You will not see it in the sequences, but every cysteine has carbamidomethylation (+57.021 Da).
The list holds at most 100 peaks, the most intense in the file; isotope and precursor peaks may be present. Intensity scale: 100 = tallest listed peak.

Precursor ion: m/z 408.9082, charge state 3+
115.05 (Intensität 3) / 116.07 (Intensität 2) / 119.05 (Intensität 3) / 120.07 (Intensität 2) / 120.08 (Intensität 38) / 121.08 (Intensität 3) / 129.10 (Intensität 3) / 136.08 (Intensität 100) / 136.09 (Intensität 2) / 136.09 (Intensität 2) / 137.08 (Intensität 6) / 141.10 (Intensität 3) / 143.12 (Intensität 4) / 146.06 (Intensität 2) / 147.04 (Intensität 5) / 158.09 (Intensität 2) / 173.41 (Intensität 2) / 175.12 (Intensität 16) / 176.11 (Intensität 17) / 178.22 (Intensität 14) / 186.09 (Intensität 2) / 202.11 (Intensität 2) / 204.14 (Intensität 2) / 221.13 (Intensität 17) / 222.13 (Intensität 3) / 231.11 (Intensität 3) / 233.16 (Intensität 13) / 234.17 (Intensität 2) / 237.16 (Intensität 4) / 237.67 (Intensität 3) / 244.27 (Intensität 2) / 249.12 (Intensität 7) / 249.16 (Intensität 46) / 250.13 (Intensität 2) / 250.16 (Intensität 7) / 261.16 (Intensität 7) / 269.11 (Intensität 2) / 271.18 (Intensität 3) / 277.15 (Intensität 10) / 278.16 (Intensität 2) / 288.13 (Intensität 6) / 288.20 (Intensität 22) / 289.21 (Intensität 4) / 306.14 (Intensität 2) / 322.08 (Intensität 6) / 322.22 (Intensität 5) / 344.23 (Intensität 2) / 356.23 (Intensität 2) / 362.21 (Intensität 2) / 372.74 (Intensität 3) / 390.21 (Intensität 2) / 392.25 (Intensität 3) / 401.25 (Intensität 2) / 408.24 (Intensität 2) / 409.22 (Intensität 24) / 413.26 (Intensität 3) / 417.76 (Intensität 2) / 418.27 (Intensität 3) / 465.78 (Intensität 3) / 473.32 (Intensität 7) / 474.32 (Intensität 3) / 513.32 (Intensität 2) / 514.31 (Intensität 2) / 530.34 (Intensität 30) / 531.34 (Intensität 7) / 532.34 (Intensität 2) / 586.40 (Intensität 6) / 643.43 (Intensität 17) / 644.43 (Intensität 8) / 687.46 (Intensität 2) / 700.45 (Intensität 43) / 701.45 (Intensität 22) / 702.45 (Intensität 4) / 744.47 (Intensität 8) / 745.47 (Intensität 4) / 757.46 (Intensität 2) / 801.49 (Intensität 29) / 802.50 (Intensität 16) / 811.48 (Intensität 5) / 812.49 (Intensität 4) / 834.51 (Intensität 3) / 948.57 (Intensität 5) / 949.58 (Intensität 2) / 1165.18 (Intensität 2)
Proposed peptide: YLFTGLK[+114.0429]LR [0.99]
PTMs: a diglycine remnant of ubiquitin on K7
Molecular formula: C58H93N15O14
Calculated monoisotopic mass: 1223.7026 Da
Intensity explained: 75%
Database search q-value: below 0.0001
From protein: Ubiquitin carboxyl-terminal hydrolase 14 (USP14, P54578)
Precursor neutral mass: 1223.703 Da
Peak identities: Imm-F 120.08, Imm-F isotope 121.08, Imm-Y 136.08, y2-NH3(2+) 136.09, Imm-Y isotope 137.08, y1-NH3 158.09, y1 175.12, int(FT-CO) 221.13, int(FT-CO) isotope 222.13, int(FT-H2O) 231.11, int(LF-CO) 233.16, int(LF-CO) isotope 234.17, int(FT) 249.12, a2 249.16, int(FT) isotope 250.13, a2 isotope 250.16, int(LF) 261.16, y2-NH3 271.18, b2 277.15, b2 isotope 278.16, int(FTG-H2O) 288.13, y2 288.20, y2 isotope 289.21, int(FTG) 306.14, y4(2+) 322.22, int(LK[+114.0429]) 356.23, int(LFT) 362.21, y6-H2O(2+) 392.25, y6(2+) 401.25, y7-H2O(2+) 465.78, y3-NH3 513.32, y3 530.34, y3 isotope 531.34, y3 2nd isotope 532.34, y4 643.43, y4 isotope 644.43, y5 700.45, y5 isotope 701.45, y5 2nd isotope 702.45, y6 801.49, y6 isotope 802.50, y7 948.57, y7 isotope 949.58

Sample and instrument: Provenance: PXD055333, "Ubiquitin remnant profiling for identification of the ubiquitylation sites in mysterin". Derived from Homo sapiens. The protein sample was treated with trypsin for digestion. Acquisition: HCD on Orbitrap Fusion Lumos.